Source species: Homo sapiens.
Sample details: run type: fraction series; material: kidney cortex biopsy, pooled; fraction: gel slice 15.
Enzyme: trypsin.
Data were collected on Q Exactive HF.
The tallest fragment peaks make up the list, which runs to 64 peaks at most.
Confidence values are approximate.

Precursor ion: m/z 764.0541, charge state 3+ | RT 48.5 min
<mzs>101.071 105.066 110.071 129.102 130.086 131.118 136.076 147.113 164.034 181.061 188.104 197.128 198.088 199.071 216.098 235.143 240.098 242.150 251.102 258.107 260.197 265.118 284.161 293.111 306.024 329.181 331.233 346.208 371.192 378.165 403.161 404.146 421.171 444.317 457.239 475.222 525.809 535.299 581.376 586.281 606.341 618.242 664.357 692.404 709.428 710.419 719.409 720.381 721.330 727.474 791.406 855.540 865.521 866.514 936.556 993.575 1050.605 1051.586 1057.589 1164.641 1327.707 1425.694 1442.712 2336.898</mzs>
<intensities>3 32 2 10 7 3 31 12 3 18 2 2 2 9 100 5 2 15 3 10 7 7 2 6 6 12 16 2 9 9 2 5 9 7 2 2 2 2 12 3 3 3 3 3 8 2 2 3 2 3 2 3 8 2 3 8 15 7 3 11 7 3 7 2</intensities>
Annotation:
147.113,y1 +K
260.197,y2 +L
331.233,y3 +A
444.317,y4 +I
581.376,y5 +H
709.428,y6 +Q
865.521,y8 +GV
936.556,y9 +A
993.575,y10 +G
1050.605,y11 +G
525.809,y11^2
1164.641,y12 +N
1327.707,y13 +Y
664.357,y13^2
1442.712,y14 +D
216.098,b2 +SQ
329.181,b3 +I
457.239,b4 +Q
586.281,b5 +E
129.102,y1-H2O
130.086,y1-NH3
692.404,y6-NH3
1425.694,y14-NH3
198.088,b2-H2O
199.071,b2-NH3
188.104,a2
240.098,QE-H2O internal
242.150,QI internal
258.107,QE internal
265.118,EY-CO internal
293.111,EY internal
371.192,IQE internal
378.165,YVD internal
403.161,QEY-H2O internal
421.171,QEY internal
101.071,immonium Q
110.071,immonium H
136.076,immonium Y
Peptide matches:
1. SQIQEYVDYNGGAGVQHIALK, probability 99%
PTMs: none
Chemical formula: C101H156N28O33
Calculated monoisotopic mass: 2289.1390 Da
Bond coverage: 17 of 20
Species: Homo sapiens